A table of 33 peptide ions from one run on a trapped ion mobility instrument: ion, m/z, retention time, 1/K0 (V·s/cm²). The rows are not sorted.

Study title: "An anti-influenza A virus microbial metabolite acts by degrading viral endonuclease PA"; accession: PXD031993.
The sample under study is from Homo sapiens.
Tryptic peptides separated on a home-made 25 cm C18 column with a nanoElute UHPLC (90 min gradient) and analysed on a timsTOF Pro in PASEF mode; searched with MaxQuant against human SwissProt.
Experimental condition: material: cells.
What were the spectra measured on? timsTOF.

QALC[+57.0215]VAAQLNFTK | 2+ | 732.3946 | 52.7 min | 1.013
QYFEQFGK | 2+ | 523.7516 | 33.1 min | 0.884
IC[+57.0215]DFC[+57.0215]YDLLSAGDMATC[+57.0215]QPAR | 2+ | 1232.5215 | 71.6 min | 1.314
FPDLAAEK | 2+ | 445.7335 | 32.7 min | 0.796
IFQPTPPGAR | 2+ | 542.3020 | 27.2 min | 0.860
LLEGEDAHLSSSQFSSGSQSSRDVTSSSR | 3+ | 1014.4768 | 28.9 min | 1.094
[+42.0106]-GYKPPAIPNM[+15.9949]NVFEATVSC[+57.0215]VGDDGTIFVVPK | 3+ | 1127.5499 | 80.0 min | 1.075
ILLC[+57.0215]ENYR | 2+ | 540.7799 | 32.4 min | 0.913
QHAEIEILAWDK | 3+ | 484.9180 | 52.4 min | 0.797
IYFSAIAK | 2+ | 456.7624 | 41.2 min | 0.797
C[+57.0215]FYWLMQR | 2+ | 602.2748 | 64.0 min | 0.910
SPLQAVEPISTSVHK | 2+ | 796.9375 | 36.2 min | 1.095
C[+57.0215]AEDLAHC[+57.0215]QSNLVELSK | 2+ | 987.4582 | 36.0 min | 1.192
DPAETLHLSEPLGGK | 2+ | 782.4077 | 42.6 min | 1.085
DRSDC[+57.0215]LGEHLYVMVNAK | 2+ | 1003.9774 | 45.9 min | 1.187
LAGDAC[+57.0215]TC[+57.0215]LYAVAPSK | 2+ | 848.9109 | 40.1 min | 1.082
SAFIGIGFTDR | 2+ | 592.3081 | 57.9 min | 0.920
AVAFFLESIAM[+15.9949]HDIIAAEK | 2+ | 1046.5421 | 81.3 min | 1.283
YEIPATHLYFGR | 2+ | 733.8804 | 51.9 min | 1.050
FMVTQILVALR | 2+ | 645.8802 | 84.5 min | 0.945
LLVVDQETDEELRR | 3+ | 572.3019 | 36.3 min | 0.871
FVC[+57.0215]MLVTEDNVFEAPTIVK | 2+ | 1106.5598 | 80.2 min | 1.265
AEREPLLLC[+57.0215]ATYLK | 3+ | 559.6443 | 53.7 min | 0.850
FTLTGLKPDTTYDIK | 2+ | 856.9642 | 52.0 min | 1.130
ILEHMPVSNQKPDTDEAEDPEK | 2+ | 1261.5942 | 23.8 min | 1.294
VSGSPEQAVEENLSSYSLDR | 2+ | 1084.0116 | 58.2 min | 1.219
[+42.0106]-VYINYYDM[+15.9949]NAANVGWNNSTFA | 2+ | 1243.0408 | 64.1 min | 1.302
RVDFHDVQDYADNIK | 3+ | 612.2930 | 40.7 min | 0.872
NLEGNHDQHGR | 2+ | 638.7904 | 4.7 min | 0.910
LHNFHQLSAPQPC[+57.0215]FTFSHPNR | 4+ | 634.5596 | 38.2 min | 0.959
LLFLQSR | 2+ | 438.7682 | 49.8 min | 0.822
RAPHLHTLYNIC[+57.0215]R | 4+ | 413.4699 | 19.1 min | 0.785
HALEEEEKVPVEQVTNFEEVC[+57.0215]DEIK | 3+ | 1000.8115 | 55.6 min | 1.049